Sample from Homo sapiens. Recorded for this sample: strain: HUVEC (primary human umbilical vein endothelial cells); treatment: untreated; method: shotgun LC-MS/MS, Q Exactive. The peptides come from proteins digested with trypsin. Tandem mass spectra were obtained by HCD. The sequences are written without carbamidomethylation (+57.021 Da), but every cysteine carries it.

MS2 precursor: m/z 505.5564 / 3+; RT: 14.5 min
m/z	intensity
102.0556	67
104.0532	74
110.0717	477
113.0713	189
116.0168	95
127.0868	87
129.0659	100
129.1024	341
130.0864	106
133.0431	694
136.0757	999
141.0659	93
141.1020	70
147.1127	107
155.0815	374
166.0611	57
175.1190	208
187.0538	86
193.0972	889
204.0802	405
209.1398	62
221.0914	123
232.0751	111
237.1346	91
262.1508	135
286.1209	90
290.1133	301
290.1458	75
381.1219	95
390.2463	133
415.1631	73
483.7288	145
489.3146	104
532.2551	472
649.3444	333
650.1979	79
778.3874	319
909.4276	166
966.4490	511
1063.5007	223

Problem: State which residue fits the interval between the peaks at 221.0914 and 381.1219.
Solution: A gap of 160.0305 fits cysteine (C) with carbamidomethylation, residue mass 160.0306.

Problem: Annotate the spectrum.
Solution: 102.0556 [Imm-E]; 104.0532 [Imm-M]; 127.0868 [internal-PG-CO]; 133.0431 [Imm-C(cam)]; 136.0757 [Imm-Y]; 155.0815 [internal-PG]; 175.1190 [y1]; 193.0972 [a2]; 204.0802 [internal-CA-CO]; 221.0914 [b2]; 232.0751 [internal-CA]; 262.1508 [y2]; 286.1209 [internal-PGM]; 381.1219 [b3]; 390.2463 [y3]; 415.1631 [internal-PGME]; 483.7288 [y8++]; 489.3146 [y4]; 532.2551 [y9++]; 649.3444 [y5]; 778.3874 [y6]; 909.4276 [y7]; 966.4490 [y8]; 1063.5007 [y9]

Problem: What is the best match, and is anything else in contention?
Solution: GYCAPGMECVKSR - 99%

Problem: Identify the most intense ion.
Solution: Identity of m/z 136.0757: Imm-Y - the immonium ion of tyrosine.

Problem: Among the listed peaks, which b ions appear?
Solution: b2 and b3.

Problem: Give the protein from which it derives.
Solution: Insulin-like growth factor-binding protein 7 (IGFBP7, Q16270), residues 79 to 91.